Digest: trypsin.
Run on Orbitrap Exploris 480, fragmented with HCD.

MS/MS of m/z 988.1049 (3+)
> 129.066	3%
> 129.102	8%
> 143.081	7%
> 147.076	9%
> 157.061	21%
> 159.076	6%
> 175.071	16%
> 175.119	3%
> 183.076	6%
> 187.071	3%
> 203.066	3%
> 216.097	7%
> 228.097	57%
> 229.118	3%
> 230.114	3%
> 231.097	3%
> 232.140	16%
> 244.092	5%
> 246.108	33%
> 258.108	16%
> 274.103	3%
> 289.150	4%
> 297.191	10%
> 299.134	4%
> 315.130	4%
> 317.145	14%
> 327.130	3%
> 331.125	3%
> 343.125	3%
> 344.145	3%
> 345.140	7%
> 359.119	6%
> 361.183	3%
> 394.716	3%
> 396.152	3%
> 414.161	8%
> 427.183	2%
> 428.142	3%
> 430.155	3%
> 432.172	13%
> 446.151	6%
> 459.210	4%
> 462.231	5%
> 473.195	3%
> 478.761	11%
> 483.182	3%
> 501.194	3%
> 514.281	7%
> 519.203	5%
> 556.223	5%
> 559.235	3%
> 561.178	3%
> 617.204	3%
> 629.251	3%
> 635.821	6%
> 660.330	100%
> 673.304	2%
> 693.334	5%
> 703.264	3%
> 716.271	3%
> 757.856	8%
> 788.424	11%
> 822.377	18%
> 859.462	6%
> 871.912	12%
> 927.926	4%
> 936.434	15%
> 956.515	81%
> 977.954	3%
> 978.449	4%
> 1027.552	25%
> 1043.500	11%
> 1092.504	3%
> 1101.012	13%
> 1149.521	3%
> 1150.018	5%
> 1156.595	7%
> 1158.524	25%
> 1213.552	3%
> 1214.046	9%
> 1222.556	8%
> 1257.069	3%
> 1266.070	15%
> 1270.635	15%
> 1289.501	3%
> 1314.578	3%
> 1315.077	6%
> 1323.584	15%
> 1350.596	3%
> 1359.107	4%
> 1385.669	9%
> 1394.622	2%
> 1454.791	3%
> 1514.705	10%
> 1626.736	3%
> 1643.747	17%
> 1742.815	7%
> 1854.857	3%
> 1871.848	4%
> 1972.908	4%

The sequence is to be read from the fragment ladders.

Precursor m/z = 988.1049, charge = 3+, neutral mass = 2961.293 Da.

We read the y series from the C-terminus, starting from water plus a proton (19.018):
y1 175.119: +156.101 = R
y2 232.140: +57.021 = G
y3 361.183: +129.043 = E
y4 462.231: +101.048 = T
y6 660.330: +198.099 = a gap that fits P + T (order open)
y7 788.424: +128.094 = K
y8 859.462: +71.038 = A
y9 956.515: +97.053 = P
y10 1027.552: +71.037 = A
y11 1156.595: +129.043 = E
y12 1270.635: +114.040 = N
y13 1385.669: +115.034 = D
y14 1514.705: +129.036 = E
y15 1643.747: +129.042 = E
y16 1742.815: +99.068 = V
y17 1871.848: +129.033 = E
y18 1972.908: +101.060 = T
Subtract the last y ion from the whole peptide (MH+): 989.39 = a gap that this step does not resolve

b ladder (N-terminus first), start = proton (1.007):
b2 175.071: +174.064 = a mass that would fit S + S
b3 246.108: +71.037 = A
b4 317.145: +71.037 = A
b5 432.172: +115.027 = D
b6 519.203: +87.031 = S

The complement of y 1972.908 lies 471.20 from b 519.203: a gap that this step does not resolve

Partial sequence: [174.064]AADS[471.20]TEVEEDNEAPAK[198.099]TEGR.

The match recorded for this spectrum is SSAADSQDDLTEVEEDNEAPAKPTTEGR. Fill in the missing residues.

SS weighs 174.064, for the gap of 174.064.
QDDL weighs 471.197, for the gap of 471.20.
PT weighs 198.100, for the gap of 198.099.
Total: 2961.296 Da calculated, 2961.293 Da from the precursor.

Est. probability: 0.99
Annotated peaks:
- 143.081: int. AA
- 147.076: a2
- 157.061: b2-H2O
- 159.076: int. SA
- 175.071: b2
- 175.119: y1
- 187.071: int. AD
- 203.066: int. DS
- 216.097: int. SQ
- 228.097: b3-H2O
- 229.118: int. DL
- 230.114: int. SAA
- 231.097: int. TE
- 232.140: y2
- 244.092: int. QD
- 246.108: b3
- 258.108: int. AAD
- 274.103: int. ADS
- 289.150: a4
- 297.191: int. PAK
- 299.134: b4-H2O
- 315.130: int. NEA
- 317.145: b4
- 331.125: int. DSQ
- 344.145: int. DDL
- 345.140: int. SAAD
- 359.119: int. QDD
- 361.183: y3
- 394.716: y7^2
- 414.161: b5-H2O
- 430.155: int. DNEA
- 432.172: b5
- 446.151: int. DSQD
- 459.210: int. DLTE
- 462.231: y4
- 478.761: y9^2
- 501.194: b6-H2O
- 514.281: y10^2
- 519.203: b6
- 629.251: b7-H2O
- 635.821: y12^2
- 660.330: y6
- 693.334: y13^2
- 757.856: y14^2
- 788.424: y7
- 822.377: y15^2
- 859.462: y8
- 871.912: y16^2
- 927.926: y17-NH3^2
- 936.434: y17^2
- 956.515: y9
- 977.954: y18-H2O^2
- 978.449: y18-NH3^2
- 1027.552: y10
- 1043.500: y19^2
- 1092.504: y20-NH3^2
- 1101.012: y20^2
- 1149.521: y21-H2O^2
- 1150.018: y21-NH3^2
- 1156.595: y11
- 1158.524: y21^2
- 1213.552: y22-H2O^2
- 1214.046: y22-NH3^2
- 1222.556: y22^2
- 1257.069: y23-H2O^2
- 1266.070: y23^2
- 1270.635: y12
- 1314.578: y24-H2O^2
- 1315.077: y24-NH3^2
- 1323.584: y24^2
- 1350.596: y25-NH3^2
- 1359.107: y25^2
- 1385.669: y13
- 1514.705: y14
- 1626.736: y15-NH3
- 1643.747: y15
- 1742.815: y16
- 1871.848: y17
- 1972.908: y18